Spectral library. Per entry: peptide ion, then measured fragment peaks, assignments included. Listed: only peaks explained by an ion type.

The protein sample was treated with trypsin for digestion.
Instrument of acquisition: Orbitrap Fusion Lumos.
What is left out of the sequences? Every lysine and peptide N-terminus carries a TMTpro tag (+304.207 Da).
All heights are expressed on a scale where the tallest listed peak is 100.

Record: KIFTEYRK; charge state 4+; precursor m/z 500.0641
305.214 37 intact tag
369.261 22 b1²⁺
385.745 78 y3²⁺
425.803 27 b2²⁺
451.320 31 y1
549.861 16 b4²⁺
590.395 10 y2-NH3
614.376 100 b5²⁺
753.453 11 y3-NH3
1260.724 8 y7
1261.727 8 y7 M+1
Probability: 0.99

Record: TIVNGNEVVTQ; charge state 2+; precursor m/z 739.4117
147.076 38 y1
201.123 8 internal VT
230.113 9 y2-H2O
231.097 12 y2-NH3
244.092 8 internal NE
248.123 79 y2
286.114 9 internal NGN
301.114 8 internal GNE
329.181 8 y3-H2O
347.192 6 y3
406.261 21 b1
415.156 8 internal NGNE
519.346 65 b2
618.414 91 b3
732.457 42 b4
789.478 38 b5
903.520 28 b6
1004.567 13 a7
1015.537 11 b7-NH3
1032.563 100 b7
1103.640 8 a8
1114.606 8 b8-NH3
1131.631 51 b8
1230.701 16 b9
Probability: 0.99

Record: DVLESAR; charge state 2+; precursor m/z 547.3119
175.118 46 y1
229.129 9 y2-NH3
246.155 9 y2
316.161 14 y3-NH3
333.187 35 y3
420.243 23 b1
519.312 39 b2
575.312 11 y5
632.394 35 b3
674.382 100 y6
761.431 27 b4
830.461 11 b5-H2O
848.465 18 b5
Probability: 0.99

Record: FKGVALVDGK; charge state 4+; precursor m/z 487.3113
215.103 2 internal VD
226.163 2 y1²⁺
305.214 9 intact tag
442.797 7 b2²⁺
451.320 11 y1
452.283 4 b1
471.307 42 b3²⁺
508.341 28 y2
520.841 56 b4²⁺
556.359 100 b5²⁺
605.360 5 y3-H2O
612.901 32 b6²⁺
623.368 39 y3
704.425 2 y4-H2O
722.437 6 y4
Probability: 0.99

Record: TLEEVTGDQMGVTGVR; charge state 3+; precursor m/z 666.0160
305.214 75 intact tag
406.261 88 b1
432.255 26 y4
519.344 27 b2
588.345 65 y6
648.387 61 b3
719.387 30 y7
777.429 100 b4
876.495 29 b5
1019.489 33 y10
Probability: 0.99